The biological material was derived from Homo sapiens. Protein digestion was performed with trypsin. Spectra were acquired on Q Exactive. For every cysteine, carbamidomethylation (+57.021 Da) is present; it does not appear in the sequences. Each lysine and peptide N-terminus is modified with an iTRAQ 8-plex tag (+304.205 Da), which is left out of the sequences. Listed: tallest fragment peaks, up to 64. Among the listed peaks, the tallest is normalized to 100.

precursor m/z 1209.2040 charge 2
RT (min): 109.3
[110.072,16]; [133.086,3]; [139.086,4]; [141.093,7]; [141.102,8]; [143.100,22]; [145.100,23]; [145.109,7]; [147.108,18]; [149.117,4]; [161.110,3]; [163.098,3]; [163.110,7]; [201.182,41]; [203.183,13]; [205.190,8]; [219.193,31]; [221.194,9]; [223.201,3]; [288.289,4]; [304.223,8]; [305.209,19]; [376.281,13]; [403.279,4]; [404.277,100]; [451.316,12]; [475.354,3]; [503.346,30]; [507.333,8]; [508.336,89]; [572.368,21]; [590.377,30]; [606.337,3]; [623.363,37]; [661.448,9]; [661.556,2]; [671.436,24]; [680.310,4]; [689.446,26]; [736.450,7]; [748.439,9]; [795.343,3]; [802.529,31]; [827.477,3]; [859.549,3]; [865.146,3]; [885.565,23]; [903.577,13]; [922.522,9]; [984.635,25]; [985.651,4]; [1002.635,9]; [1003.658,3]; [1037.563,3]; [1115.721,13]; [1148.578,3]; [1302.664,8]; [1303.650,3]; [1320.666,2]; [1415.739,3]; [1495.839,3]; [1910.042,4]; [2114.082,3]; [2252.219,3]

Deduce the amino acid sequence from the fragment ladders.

Since the precursor at m/z 1209.2040 has charge 2+, its neutral mass is 2416.393 Da.

y ions: C-terminus first, starting mass water plus a proton (19.018):
y1 451.316: +432.298 = K(+304.21)
y2 508.336: +57.020 = G
y3 623.363: +115.027 = tentatively D
y4 736.450: +113.087 = L/I
y5 922.522: +186.072 = W
y 1302.664: +380.142 = unidentified residues
y 1415.739: +113.075 = L/I
Intact peptide (MH+) less the final y ion: 1001.66 = unidentified residues

b ladder, read from the N-terminal end, beginning with a proton (1.007):
b1 404.277: +403.270 = V with the terminal +304.21
b2 503.346: +99.069 = V
b3 590.377: +87.031 = S
b4 689.446: +99.069 = V
b5 802.529: +113.083 = L/I
b6 903.577: +101.048 = T
b7 1002.635: +99.058 = V
b8 1115.721: +113.086 = L/I
b 1910.042: +794.321 = unidentified residues
Between the last b ion and the whole peptide (MH+ - H2O): 489.35 = unidentified residues

Result: VVSVLTVL<380.142>WL<115.027>GK, incomplete where a mass is shown. L is written for L/I.

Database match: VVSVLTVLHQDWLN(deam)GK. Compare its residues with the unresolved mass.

The gap of 380.142 is HQD, calculated 380.144.
The gap of 115.027 is N(deam), calculated 115.027.
Total: 2416.394 Da calculated, 2416.393 Da from the precursor.

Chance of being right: 99%
Fragment assignments: 110.072 (immonium H) | 305.209 (whole tag) | 376.281 (a1) | 404.277 (b1) | 451.316 (y1) | 475.354 (a2) | 503.346 (b2) | 508.336 (y2) | 572.368 (b3-H2O) | 590.377 (b3) | 606.337 (y3-NH3) | 623.363 (y3) | 661.448 (a4) | 671.436 (b4-H2O) | 689.446 (b4) | 736.450 (y4) | 748.439 (b11^2) | 802.529 (b5) | 885.565 (b6-H2O) | 903.577 (b6) | 922.522 (y5) | 984.635 (b7-H2O) | 1002.635 (b7) | 1115.721 (b8) | 1148.578 (y7-NH3) | 1302.664 (y8) | 1415.739 (y9) | 1910.042 (b14)